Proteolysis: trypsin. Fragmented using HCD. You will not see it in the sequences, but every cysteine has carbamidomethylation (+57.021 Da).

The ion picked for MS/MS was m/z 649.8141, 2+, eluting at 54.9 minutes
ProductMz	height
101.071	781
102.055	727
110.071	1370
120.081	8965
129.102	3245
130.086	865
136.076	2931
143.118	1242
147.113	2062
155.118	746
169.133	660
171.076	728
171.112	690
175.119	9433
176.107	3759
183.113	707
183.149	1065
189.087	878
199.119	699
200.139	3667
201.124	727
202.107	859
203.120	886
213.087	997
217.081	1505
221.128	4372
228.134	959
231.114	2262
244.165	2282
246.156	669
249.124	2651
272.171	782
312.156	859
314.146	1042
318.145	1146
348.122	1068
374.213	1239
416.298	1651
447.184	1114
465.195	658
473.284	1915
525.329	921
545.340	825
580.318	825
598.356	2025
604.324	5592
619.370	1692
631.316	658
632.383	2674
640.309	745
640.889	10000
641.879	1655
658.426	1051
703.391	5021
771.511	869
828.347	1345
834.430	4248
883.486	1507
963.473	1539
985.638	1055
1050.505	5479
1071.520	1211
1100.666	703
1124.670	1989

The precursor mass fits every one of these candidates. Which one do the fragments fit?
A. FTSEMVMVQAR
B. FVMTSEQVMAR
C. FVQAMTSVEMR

A
A count of matched b and y ions gives 11 for A, 3 for B and 1 for C.

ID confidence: confident, 99%
Annotated peaks: 175.119 y1, 246.156 y2, 374.213 y3, 473.284 y4, 604.324 y5, 703.391 y6, 834.430 y7, 963.473 y8, 1050.505 y9, 249.124 b2, 465.195 b4, 231.114 b2-H2O, 318.145 b3-H2O, 447.184 b4-H2O, 221.128 a2, 171.076 internal-TS-H2O, 189.087 internal-TS, 200.139 internal-VQ-CO, 217.081 internal-SE, 228.134 internal-VQ, 348.122 internal-SEM, 101.071 immonium Q, 102.055 immonium E, 120.081 immonium F